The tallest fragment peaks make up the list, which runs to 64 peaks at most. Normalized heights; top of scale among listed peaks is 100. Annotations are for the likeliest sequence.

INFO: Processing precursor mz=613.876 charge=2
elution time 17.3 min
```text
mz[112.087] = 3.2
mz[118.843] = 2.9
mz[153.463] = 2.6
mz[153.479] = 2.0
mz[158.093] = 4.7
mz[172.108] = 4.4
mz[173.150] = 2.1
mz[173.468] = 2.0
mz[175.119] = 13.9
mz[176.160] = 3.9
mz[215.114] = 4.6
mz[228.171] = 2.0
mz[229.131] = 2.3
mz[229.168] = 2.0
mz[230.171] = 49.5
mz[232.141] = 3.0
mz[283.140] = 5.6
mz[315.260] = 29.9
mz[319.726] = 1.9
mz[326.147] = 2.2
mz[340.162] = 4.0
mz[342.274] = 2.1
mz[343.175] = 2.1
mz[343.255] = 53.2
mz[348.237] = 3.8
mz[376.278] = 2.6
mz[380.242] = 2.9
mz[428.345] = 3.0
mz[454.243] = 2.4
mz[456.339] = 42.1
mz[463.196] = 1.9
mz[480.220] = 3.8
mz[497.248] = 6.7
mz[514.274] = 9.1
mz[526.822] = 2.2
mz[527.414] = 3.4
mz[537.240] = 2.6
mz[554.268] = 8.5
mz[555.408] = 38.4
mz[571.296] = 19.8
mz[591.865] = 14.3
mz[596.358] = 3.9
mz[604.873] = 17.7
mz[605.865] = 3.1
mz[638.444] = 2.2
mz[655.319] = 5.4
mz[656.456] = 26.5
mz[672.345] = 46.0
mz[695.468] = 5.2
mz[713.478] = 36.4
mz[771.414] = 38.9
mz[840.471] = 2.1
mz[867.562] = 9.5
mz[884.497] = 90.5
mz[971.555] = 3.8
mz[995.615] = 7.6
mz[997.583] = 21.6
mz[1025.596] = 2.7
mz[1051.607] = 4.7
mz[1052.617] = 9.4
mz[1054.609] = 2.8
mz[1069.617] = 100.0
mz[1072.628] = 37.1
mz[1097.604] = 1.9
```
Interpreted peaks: 112.087 [immonium R-NH3], 158.093 [y1-NH3], 175.119 [y1], 215.114 [y2-NH3], 230.171 [intact tag], 232.141 [y2], 283.140 [PGQ internal], 315.260 [a1], 340.162 [GPGQ internal], 343.175 [y3-NH3], 343.255 [b1], 428.345 [a2], 456.339 [b2], 497.248 [y5-NH3], 514.274 [y5], 527.414 [a3], 554.268 [y6-NH3], 555.408 [b3], 571.296 [y6], 604.873 [p-H2O++], 638.444 [b4-H2O], 655.319 [y7-NH3], 656.456 [b4], 672.345 [y7], 695.468 [b5-H2O], 713.478 [b5], 771.414 [y8], 884.497 [y9], 995.615 [b8]
ID: [TMT6plex]-ILVTGPGQGR (99%)
Formula: C51[13C]4H96N15[15N]O15
Calculated mass: 1225.7346 Da
Bonds covered: 7 of 9
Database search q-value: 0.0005
Source protein: Small ribosomal subunit protein uS11c (rps11, Q7YKX3)
Precursor neutral mass: 1225.737 Da
Order not fixed by the main ion series: P6-Q8

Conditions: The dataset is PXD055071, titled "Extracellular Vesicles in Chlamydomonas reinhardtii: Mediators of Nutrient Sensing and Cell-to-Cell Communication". Sample organism: Chlamydomonas reinhardtii. The proteins were cleaved with trypsin. Spectra were recorded on Orbitrap Fusion using HCD fragmentation.